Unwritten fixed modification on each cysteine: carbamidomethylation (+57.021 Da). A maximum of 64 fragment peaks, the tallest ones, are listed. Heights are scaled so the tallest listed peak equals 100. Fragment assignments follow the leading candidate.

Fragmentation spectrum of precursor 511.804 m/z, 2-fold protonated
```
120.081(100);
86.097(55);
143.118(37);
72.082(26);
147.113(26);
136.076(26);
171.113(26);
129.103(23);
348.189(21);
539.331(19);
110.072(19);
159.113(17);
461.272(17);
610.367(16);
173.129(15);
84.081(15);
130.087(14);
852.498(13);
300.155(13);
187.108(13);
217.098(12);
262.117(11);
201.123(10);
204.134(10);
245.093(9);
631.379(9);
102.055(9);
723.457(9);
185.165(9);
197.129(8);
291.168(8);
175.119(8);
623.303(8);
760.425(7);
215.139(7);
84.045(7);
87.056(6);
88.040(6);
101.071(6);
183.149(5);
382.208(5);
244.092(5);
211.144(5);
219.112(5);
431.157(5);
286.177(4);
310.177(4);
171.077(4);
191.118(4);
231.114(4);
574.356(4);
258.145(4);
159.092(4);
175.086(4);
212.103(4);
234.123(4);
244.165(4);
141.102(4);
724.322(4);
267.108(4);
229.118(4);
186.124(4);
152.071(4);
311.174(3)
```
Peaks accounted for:
ion	m/z
y3 +PVA	286.177
y5 +PR	539.331
y6 +A	610.367
y7 +I	723.457
y8 +E	852.498
b2 +AV	171.113
b3 +E	300.155
a2	143.118
imm(V)	72.082
imm(E-H2O)	84.045
imm(L/I)	86.097
imm(E)	102.055
Best hit: AVEIAPRPVA
Match confidence: 0.99
Runners-up: -
Molecular formula: C46H79N13O13
Monoisotopic mass: 1021.5920 Da
Matched intensity: 30%
Measured neutral mass: 1021.593 Da
Peptide ends: one end was not made by the enzyme
Residues whose order the peaks leave open: A1-V2, P6-R7, P8-A10

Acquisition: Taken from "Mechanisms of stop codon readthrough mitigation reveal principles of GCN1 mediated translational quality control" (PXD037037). The study covers Caenorhabditis elegans and Homo sapiens. Protein digestion was performed with trypsin. Instrument used: Q Exactive HF. Fragmentation used: HCD.